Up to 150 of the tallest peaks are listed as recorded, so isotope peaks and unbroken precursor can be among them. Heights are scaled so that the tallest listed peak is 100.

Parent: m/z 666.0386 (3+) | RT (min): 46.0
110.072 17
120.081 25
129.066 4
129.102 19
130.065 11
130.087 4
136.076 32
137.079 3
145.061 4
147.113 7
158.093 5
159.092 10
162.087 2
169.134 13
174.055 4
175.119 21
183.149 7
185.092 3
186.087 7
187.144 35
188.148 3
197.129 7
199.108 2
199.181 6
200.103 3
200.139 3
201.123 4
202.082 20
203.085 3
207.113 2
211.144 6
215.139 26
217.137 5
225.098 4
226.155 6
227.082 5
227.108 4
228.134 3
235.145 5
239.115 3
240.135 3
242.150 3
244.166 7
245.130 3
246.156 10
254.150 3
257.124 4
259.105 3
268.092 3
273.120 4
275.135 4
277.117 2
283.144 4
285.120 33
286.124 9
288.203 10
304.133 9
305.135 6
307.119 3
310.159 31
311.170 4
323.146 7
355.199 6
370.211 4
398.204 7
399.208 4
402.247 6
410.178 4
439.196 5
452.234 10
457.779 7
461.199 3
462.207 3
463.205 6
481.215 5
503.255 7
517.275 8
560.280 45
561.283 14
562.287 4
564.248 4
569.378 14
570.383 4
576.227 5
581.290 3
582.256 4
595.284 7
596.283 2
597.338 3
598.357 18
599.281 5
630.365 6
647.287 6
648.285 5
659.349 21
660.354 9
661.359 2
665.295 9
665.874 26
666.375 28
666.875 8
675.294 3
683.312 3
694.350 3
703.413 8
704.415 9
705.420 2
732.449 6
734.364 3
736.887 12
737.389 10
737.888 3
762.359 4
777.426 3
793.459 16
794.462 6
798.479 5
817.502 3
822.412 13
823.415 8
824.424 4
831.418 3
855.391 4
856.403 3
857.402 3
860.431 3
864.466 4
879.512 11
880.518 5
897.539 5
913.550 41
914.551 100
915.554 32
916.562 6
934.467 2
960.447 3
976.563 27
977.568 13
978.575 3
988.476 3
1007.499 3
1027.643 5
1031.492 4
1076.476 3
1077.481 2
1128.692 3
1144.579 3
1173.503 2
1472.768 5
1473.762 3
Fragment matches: 120.08 = imm(F), 129.10 = y1-18, 130.09 = y1-17, 147.11 = y1, 187.14 = a2, 188.15 = a2 13C, 197.13 = b2-18, 215.14 = b2, 226.16 = y2-18, 242.15 = y4-18^2+, 244.17 = y2, 598.36 = y5, 736.89 = y13^2+, 737.39 = y13^2+ 13C, 737.89 = y13^2+ 13C2, 798.48 = y7, 897.54 = y8, 1472.77 = y13, 1473.76 = y13 13C
Candidate peptides: {"TLLPVPSFEDVSIPEKPK": "probable"}
Modifications: none | Molecular formula: C93H150N20O28 | Matched intensity: 16% | Protein: Large ribosomal subunit protein uL16m (MRPL16, Q9NX20) | Observed mass: 1995.094 Da

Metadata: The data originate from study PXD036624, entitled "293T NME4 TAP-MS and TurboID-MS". Organism(s): Homo sapiens. The sample: strain: HEK293T; material: cells; treatment: bait: NME4. Digestion enzyme: trypsin. How were the spectra acquired? On Q Exactive HF, using HCD.